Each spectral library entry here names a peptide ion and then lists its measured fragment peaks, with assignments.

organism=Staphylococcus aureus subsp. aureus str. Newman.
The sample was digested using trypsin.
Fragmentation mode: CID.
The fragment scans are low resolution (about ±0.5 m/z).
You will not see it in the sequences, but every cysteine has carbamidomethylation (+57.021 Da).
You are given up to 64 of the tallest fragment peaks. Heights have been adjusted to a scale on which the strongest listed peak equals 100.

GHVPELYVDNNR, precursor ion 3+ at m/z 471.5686
[232.1, 5];
[259.9, 5];
[261.3, 5];
[309.2, 25];
[317.3, 5] b6^2;
[346.9, 4];
[384.8, 10];
[386.1, 4];
[390.7, 23] y6^2;
[391.9, 15];
[398.1, 4];
[398.7, 55] b7^2;
[403.3, 10] y3;
[419.3, 6];
[426.4, 6];
[427.5, 10];
[432.3, 6];
[433.3, 12];
[434.3, 15];
[436.2, 6];
[438.4, 5];
[439.5, 9] b8-H2O^2;
[441.5, 6];
[447.5, 10] y7^2;
[448.3, 100] b8^2;
[449.4, 29];
[453.1, 13];
[454.1, 10];
[456.3, 9];
[457.2, 8];
[459.3, 10];
[460.1, 10];
[462.1, 29];
[463.0, 12];
[500.0, 5];
[505.6, 10];
[518.3, 67] y4;
[519.3, 6] y4 13C;
[520.4, 6] b5;
[536.2, 5];
[541.9, 6];
[577.9, 29];
[580.2, 8];
[581.1, 7];
[600.5, 4];
[605.3, 8];
[613.8, 12];
[614.4, 9];
[617.3, 40] y5;
[633.5, 27] b6;
[635.4, 9];
[636.4, 4];
[649.6, 8];
[666.6, 4];
[685.5, 6];
[686.5, 4];
[714.5, 6];
[754.6, 4];
[770.5, 6];
[771.5, 4];
[780.4, 6] y6;
[782.6, 6];
[783.5, 5];
[796.5, 30] b7
ID confidence: 0.99

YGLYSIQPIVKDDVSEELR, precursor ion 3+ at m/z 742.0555
[221.1, 3] b2;
[334.2, 5] b3;
[469.3, 5];
[497.4, 3] b4;
[545.8, 7];
[546.4, 5] y4;
[566.3, 3] b5-H2O;
[595.5, 4] y10^2;
[633.4, 9] y5;
[634.5, 4] y5 13C;
[657.0, 6];
[662.8, 5];
[663.6, 2];
[668.8, 6];
[679.4, 3] b6-H2O;
[688.8, 4];
[700.6, 28] y12^2;
[701.6, 3];
[707.2, 2];
[715.8, 4];
[719.6, 5];
[720.5, 3];
[721.6, 3];
[724.3, 6];
[725.4, 2];
[727.9, 3];
[730.1, 6];
[730.9, 3];
[732.3, 5] y6;
[733.4, 6];
[734.2, 3];
[755.8, 14] y13-H2O^2 or y13-NH3^2;
[756.5, 6];
[764.7, 7] y13^2;
[765.5, 5];
[807.4, 3];
[821.2, 21] y14^2;
[822.1, 3];
[825.6, 3] b7;
[828.8, 3];
[829.7, 6];
[847.3, 3] y7;
[848.8, 3];
[864.7, 84] y15^2;
[865.5, 12];
[875.9, 3];
[886.1, 4];
[911.8, 4];
[932.9, 3];
[937.2, 4];
[942.8, 5];
[946.3, 100] y16^2;
[947.2, 10];
[951.7, 6];
[962.4, 3] y8;
[998.4, 3];
[999.4, 4];
[1002.8, 14] y17^2;
[1031.1, 7] y18^2;
[1031.8, 10];
[1062.7, 4];
[1134.7, 2] b10;
[1175.7, 5];
[1176.8, 2]
ID confidence: 0.99

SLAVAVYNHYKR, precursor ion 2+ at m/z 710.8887
[237.2, 5];
[254.1, 5] b3-H2O;
[272.2, 18] b3;
[303.3, 4] y2;
[343.3, 11] a4;
[353.2, 7];
[371.2, 6] b4;
[397.3, 4];
[414.3, 4] a5;
[424.3, 21] b5-H2O;
[440.8, 4] y6^2;
[442.3, 15] b5;
[466.3, 17] y3;
[490.5, 7] y7^2;
[523.4, 6] b6-H2O;
[526.0, 26] y8^2;
[541.4, 5] b6;
[566.8, 8];
[575.5, 39] y9^2;
[589.9, 5];
[602.7, 10];
[603.4, 18] y4;
[604.3, 5] y4 13C;
[611.0, 48] y10^2;
[658.5, 6];
[666.6, 3];
[667.5, 5] y11^2;
[679.6, 5];
[680.6, 6];
[683.4, 4];
[684.7, 6];
[686.4, 4] b7-H2O;
[688.6, 4];
[689.6, 4];
[692.7, 14];
[693.6, 16];
[700.5, 7] y5-NH3;
[702.1, 86] precursor-H2O^2;
[703.0, 21];
[717.5, 21] y5;
[863.6, 9];
[880.5, 100] y6;
[881.5, 34] y6 13C;
[955.5, 11] b9;
[956.6, 4] b9 13C;
[962.6, 6] y7-NH3;
[963.7, 5];
[979.6, 56] y7;
[980.6, 29] y7 13C;
[1033.6, 6] y8-NH3;
[1050.6, 86] y8;
[1051.7, 35] y8 13C;
[1070.7, 4];
[1118.7, 8] b10;
[1149.7, 10] y9;
[1150.7, 6] y9 13C;
[1158.6, 4];
[1160.8, 4];
[1183.8, 15];
[1184.8, 7];
[1220.7, 7] y10;
[1221.8, 6] y10 13C;
[1246.7, 20] b11;
[1247.8, 11] b11 13C
ID confidence: 0.99

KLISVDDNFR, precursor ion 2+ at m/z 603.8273
[185.2, 9];
[197.1, 7];
[213.2, 13];
[242.2, 6] b2;
[244.2, 9];
[320.3, 4];
[326.3, 10];
[327.4, 4];
[337.4, 15] b3-H2O;
[338.3, 5];
[348.3, 6];
[355.3, 15] b3;
[364.2, 5];
[382.2, 6];
[392.2, 11];
[400.3, 4];
[402.1, 5];
[421.3, 5];
[436.3, 22] y3;
[439.2, 6];
[442.3, 7] b4;
[449.3, 6];
[455.3, 11];
[475.3, 7];
[497.4, 29];
[516.2, 5];
[523.4, 5] b5-H2O;
[541.4, 12] b5;
[551.3, 24] y4;
[563.3, 5];
[564.4, 4];
[567.2, 14];
[568.6, 52];
[585.3, 40];
[586.3, 12];
[588.4, 31];
[589.5, 6];
[592.1, 6];
[595.0, 51] precursor-H2O^2;
[596.0, 4];
[618.4, 4];
[656.4, 19] b6;
[666.3, 35] y5;
[667.3, 10] y5 13C;
[744.4, 4];
[751.3, 37];
[752.4, 10];
[765.4, 27] y6;
[766.5, 9] y6 13C;
[771.5, 23] b7;
[815.5, 16];
[849.6, 5];
[852.4, 93] y7;
[853.5, 27] y7 13C;
[880.5, 29];
[881.4, 12];
[928.5, 8];
[962.5, 8];
[965.5, 100] y8;
[966.5, 27] y8 13C;
[993.6, 84];
[994.5, 33];
[1078.6, 50] y9;
[1079.6, 16] y9 13C
ID confidence: 0.99

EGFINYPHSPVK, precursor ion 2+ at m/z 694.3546
[334.1, 3] b3;
[343.2, 4] y3;
[401.2, 4];
[419.3, 1];
[429.2, 3] b4-H2O;
[430.3, 5] y4;
[447.2, 1];
[471.6, 2];
[528.0, 5] y9^2;
[543.4, 2] b5-H2O;
[544.3, 2];
[561.5, 2];
[567.4, 1] y5;
[594.5, 2];
[601.5, 4] y10^2;
[612.4, 1];
[630.1, 6] y11^2;
[646.4, 3] y6-H2O;
[663.4, 1];
[664.4, 28] y6;
[665.4, 7] y6 13C;
[667.8, 1];
[676.7, 18];
[677.4, 4];
[679.5, 2];
[685.6, 100] precursor-H2O^2;
[686.4, 5];
[706.3, 6] b6-H2O;
[707.4, 4];
[724.5, 3] b6;
[810.7, 1];
[827.5, 12] y7;
[828.5, 4] y7 13C;
[842.5, 2];
[923.7, 1];
[924.6, 1];
[940.5, 2];
[941.5, 19] y8;
[942.6, 8] y8 13C;
[958.4, 2] b8;
[959.5, 1] b8 13C;
[1027.5, 2] b9-H2O;
[1028.5, 2];
[1045.5, 5] b9;
[1046.6, 2] b9 13C;
[1054.6, 5] y9;
[1055.6, 2] y9 13C;
[1223.6, 2] b11-H2O;
[1224.7, 2] b11-H2O 13C;
[1241.7, 3];
[1242.8, 1]
ID confidence: 0.99